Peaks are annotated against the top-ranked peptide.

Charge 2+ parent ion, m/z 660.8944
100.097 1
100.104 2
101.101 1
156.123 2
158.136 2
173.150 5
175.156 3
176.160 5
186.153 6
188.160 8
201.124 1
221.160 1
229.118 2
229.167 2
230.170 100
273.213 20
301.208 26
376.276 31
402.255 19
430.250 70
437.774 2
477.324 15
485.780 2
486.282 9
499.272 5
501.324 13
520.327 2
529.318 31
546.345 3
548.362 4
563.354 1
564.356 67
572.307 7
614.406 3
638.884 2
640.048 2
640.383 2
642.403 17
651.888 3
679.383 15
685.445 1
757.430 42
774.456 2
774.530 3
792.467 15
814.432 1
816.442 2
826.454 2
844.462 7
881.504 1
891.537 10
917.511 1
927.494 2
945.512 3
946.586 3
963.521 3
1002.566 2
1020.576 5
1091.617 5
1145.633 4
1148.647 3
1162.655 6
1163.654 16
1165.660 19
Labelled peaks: y1 +K(+229.16) (376.276), y2 +T (477.324), y3 +S (564.356), y4 +D (679.383), y5 +L (792.467), y6 +V (891.537), y7 +E (1020.576), b1 +(+229.16)-A (301.208), b2 +E (430.250), b3 +V (529.318), b4 +L (642.403), b5 +D (757.430), b6 +S (844.462), b7 +T (945.512), y3-H2O (546.345), y5-H2O (774.456), y7-H2O (1002.566), b6-H2O (826.454), b7-H2O (927.494), a1 (273.213), a2 (402.255), a3 (501.324), a4 (614.406), a7 (917.511), precursor-H2O++ (651.888), internal-EV-CO (201.124), internal-EV (229.118), intact tag (230.170)
Candidate: (+229.16)-AEVLDSTK(+229.16)
ID confidence: 99%
Modifications: a TMT 6/10/11-plex tag on the N-terminus and a TMT 6/10/11-plex tag on K8
Theoretical neutral mass: 1319.7702 Da
Organism: Mus musculus

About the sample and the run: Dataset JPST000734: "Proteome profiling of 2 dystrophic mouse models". Origin (species): Mus musculus. Sample conditions: strain: C57BL/6 background; material: tibialis anterior muscle; health: mixed: healthy and Duchenne muscular dystrophy models; time: 16 weeks of age; multiplexed genotypes: wild type, mdx, mdx52 (3 mice each); fraction: IEF fraction 34. Digestion of the proteins employed trypsin. For these measurements the instrument was Q Exactive and fragmentation was done by HCD.